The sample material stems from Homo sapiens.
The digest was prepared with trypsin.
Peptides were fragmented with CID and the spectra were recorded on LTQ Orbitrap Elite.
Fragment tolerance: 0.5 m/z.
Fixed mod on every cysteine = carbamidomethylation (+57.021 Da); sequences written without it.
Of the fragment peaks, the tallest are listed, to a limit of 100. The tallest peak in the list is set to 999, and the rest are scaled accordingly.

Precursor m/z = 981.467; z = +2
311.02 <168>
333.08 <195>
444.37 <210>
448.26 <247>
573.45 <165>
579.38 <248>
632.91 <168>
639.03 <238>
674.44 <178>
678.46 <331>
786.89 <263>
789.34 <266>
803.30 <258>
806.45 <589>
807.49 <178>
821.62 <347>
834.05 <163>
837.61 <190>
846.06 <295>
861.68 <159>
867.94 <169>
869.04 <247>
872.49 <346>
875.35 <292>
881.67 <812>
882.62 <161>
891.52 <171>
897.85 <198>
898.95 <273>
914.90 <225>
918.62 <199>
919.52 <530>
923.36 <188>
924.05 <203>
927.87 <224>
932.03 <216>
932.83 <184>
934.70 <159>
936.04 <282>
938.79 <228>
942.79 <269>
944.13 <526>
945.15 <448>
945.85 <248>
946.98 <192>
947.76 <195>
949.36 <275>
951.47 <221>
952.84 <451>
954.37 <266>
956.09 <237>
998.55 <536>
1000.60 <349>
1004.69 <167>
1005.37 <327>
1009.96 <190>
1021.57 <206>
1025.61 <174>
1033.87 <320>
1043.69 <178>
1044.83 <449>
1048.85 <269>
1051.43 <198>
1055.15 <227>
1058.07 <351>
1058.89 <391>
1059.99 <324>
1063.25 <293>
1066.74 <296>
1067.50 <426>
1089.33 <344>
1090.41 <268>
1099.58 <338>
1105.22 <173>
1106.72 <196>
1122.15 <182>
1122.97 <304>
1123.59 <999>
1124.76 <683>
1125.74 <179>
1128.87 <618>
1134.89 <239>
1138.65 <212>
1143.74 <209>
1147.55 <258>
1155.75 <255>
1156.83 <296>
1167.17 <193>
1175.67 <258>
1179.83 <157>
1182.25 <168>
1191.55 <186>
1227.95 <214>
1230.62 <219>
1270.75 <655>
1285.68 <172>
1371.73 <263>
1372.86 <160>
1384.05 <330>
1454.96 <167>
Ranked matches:
1) SLGADFTFGFIQVMDGEK, secure
Calculated monoisotopic mass: 1960.9241 Da
Share of listed intensity explained: 25%
Bonds covered: 11 of 17
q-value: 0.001
Source protein: MMS19 nucleotide excision repair protein homolog (MMS19, Q96T76)
Protein positions: 168-185
Protein's organism: Homo sapiens
Fragment matches: {"b5": 444.37, "y4": 448.26, "b6-18": 573.45, "y5": 579.38, "b7-18": 674.44, "y6": 678.46, "y7": 806.45, "y7+i": 807.49, "y16^2": 881.67, "y8": 919.52, "b10-18": 1025.61, "b10": 1043.69, "y9": 1066.74, "y10": 1123.59, "y10+i": 1124.76, "b11-18": 1138.65, "y11": 1270.75, "y12": 1371.73, "y12+i": 1372.86}